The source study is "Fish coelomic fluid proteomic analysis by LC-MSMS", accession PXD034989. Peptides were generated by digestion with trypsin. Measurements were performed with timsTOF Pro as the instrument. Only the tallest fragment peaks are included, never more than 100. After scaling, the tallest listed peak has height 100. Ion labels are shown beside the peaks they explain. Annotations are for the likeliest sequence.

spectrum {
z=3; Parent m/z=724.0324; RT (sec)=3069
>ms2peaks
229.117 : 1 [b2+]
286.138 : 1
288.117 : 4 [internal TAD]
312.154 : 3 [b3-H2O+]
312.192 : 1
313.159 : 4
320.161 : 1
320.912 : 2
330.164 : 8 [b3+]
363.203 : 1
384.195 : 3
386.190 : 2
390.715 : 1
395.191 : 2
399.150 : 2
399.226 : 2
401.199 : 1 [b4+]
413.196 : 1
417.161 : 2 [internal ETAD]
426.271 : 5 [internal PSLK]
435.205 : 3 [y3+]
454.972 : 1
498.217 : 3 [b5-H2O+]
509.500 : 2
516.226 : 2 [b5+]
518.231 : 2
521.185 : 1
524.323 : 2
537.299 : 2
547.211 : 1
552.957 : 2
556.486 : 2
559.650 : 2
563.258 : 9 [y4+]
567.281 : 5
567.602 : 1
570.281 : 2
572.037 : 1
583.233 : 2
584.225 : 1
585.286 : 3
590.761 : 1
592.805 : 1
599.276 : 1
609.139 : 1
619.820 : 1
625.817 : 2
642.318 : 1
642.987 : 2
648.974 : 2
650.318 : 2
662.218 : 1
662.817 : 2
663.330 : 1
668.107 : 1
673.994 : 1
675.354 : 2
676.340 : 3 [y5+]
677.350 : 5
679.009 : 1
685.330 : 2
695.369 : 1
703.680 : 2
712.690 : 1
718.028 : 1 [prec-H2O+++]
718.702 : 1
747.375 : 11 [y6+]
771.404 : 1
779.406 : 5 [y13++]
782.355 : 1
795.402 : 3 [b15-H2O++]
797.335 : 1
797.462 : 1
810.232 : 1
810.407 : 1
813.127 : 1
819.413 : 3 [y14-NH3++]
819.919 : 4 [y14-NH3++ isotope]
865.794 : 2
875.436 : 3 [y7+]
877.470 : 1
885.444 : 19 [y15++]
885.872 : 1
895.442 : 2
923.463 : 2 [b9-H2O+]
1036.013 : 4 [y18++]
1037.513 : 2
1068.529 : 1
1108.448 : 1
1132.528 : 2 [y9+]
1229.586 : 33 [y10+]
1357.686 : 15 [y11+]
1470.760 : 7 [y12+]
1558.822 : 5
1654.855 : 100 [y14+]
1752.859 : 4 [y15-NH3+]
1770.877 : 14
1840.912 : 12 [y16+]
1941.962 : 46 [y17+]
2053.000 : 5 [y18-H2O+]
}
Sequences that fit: {"VETADPSLKPEQQAIQEMR": "99%"}
Monoisotopic mass: 2169.0736 Da | Precursor error: +0.8 ppm | Measured neutral mass: 2169.075 Da | Order not fixed by the main ion series: E11-Q12, E17-R19